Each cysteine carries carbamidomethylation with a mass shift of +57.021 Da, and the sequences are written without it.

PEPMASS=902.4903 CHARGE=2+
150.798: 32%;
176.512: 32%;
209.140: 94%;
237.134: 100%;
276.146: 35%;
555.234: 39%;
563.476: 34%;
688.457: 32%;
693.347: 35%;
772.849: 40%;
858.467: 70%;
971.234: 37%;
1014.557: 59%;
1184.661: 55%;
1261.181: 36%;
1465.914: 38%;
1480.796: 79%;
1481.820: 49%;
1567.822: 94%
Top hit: HVSPAGAAVGVPLSEKER
Probability correct: 90%
Chemical formula: C78H130N24O25
Theoretical neutral mass: 1802.9639 Da
Cleavages seen: 5 of 17
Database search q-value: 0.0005
From protein: MGS-like domain-containing protein (ASPBRDRAFT_44222, A0A1L9UI06)
Location: 265-282
Taxon: Aspergillus brasiliensis
Order taken from the database: H1-V2, P4-A7, A8-V9, G10-V11, P12-R18
Assigned peaks: 237.134 (b2) | 209.140 (a2) | 1480.796 (y15) | 858.467 (y7) | 1014.557 (y9) | 1184.661 (y11)

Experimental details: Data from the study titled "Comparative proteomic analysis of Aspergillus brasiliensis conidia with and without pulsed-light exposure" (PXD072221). The sample was prepared from Aspergillus brasiliensis CBS 101740. Sample details: strain: CBS 101740; material: conidia; treatment: untreated control; dose: 0 J/cm2. Digestion of the proteins employed trypsin. The peptides were measured on Q Exactive HF.